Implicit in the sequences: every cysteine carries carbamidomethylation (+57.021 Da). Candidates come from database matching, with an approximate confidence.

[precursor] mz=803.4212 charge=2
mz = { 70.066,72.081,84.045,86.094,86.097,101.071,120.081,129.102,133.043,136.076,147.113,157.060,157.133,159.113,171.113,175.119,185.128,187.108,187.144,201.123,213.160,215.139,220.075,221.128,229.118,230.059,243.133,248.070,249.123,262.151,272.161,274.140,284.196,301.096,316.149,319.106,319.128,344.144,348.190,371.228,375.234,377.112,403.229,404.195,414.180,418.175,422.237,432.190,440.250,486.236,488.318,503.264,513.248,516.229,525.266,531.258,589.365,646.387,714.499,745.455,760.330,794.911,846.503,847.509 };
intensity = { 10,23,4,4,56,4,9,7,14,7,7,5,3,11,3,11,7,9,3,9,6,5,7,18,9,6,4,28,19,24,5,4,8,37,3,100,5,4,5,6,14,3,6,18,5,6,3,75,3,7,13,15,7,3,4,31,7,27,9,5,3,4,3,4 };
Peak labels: 72.081 (imm V); 86.097 (imm L/I); 133.043 (a1); 157.133 (internal AL-28); 175.119 (y1); 185.128 (internal AL); 187.144 (internal TL-28); 201.123 (internal TV); 213.160 (internal LV); 215.139 (internal TL); 220.075 (a2); 230.059 (b2-18); 248.070 (b2); 262.151 (y2); 272.161 (internal SAL); 284.196 (internal ALV); 301.096 (b3-18); 316.149 (internal DTV); 319.106 (b3); 371.228 (internal SALV); 375.234 (y3); 404.195 (a4); 414.180 (b4-18); 432.190 (b4); 488.318 (y4); 503.264 (a5); 513.248 (b5-18); 531.258 (b5); 589.365 (y5); 646.387 (y6); 745.455 (y7); 760.330 (b7); 846.503 (y8)
Assignment: CSALVNDTVGTLLSR, probability 0.99
Elemental formula: C66H116N20O24S | Calculated mass: 1604.8192 Da | Mass error: +5.4 ppm | Share of listed intensity explained: 74% | Backbone bonds with an ion: 12 of 14 | Source protein: Phosphotransferase (CNAG_03769, J9VNK3) | Residues: 190-204 | Neutral mass: 1604.828 Da | Order not shown by the fragments: C1-S2, N6-D7

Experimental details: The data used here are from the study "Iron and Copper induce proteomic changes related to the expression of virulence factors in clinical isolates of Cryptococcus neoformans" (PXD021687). Organism(s): Cryptococcus neoformans VNI. Conditions of this sample: strain: clinical isolate 2807 (VNI); material: cytoplasmic protein extract of yeast cells; medium: minimal medium. Cleaved with trypsin. MS instrument: Q Exactive HF.